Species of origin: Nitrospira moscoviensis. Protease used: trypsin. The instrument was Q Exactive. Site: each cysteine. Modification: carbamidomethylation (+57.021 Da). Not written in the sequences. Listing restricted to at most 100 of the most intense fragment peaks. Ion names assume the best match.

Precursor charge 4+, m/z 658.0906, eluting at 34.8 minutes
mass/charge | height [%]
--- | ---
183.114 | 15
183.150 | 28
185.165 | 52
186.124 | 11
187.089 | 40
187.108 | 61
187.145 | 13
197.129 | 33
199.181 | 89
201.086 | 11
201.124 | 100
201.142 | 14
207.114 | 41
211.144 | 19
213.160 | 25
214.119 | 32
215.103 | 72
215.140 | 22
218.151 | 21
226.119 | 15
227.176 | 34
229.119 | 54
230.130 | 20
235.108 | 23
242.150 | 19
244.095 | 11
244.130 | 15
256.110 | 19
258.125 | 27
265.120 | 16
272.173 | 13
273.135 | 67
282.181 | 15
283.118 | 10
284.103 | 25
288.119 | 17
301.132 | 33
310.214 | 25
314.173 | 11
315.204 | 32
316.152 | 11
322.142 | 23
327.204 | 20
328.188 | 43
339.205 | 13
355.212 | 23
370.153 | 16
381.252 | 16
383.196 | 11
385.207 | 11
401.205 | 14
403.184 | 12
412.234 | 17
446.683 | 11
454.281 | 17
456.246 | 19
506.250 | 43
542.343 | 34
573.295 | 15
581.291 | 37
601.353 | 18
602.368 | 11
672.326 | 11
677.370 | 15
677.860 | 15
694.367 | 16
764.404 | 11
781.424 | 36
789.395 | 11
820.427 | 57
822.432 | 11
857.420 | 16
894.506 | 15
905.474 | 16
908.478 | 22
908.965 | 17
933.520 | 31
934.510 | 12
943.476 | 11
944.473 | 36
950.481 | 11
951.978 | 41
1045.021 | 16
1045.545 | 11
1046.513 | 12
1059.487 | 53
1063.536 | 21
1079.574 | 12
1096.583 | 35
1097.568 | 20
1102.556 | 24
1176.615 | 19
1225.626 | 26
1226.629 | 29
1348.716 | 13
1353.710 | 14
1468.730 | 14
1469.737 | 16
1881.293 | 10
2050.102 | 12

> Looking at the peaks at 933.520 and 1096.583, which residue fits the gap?
That is a gap of 163.063, so it matches tyrosine (Y) (residue mass 163.063).

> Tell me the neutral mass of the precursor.
That works out to 2628.333 Da: (m/z − 1.00728) × 4.

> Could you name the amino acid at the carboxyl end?
K, lysine.

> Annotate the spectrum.
218.15 y2 | 315.20 y3 | 542.34 y5 | 820.43 y7 | 933.52 y8 | 1096.58 y9 | 1225.63 y10 | 1353.71 y11 | 677.37 y11^2+ | 1468.73 y12 | 908.48 y15^2+ | 951.98 y16^2+ | 1045.02 y17^2+ | 215.10 b2 | 328.19 b3 | 905.47 b15^2+ | 201.12 y2-17 | 943.48 b8-18 | 187.11 a2 | 316.15 int. SID | 322.14 int. SFS | 327.20 int. LVN | 1226.63 y10 iso1 | 1469.74 y12 iso1

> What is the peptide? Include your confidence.
VDLVNWSFSIDKEYLYDRAPAK [99%]

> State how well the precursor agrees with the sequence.
Calculation gives m/z 658.0879, hence an error of +4.1 ppm.

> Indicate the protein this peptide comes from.
Peptidase C14 caspase domain-containing protein (NITMOv2_3684, A0A0K2GGK9), residues 114 to 135.

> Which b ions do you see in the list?
b2, b3 and b15.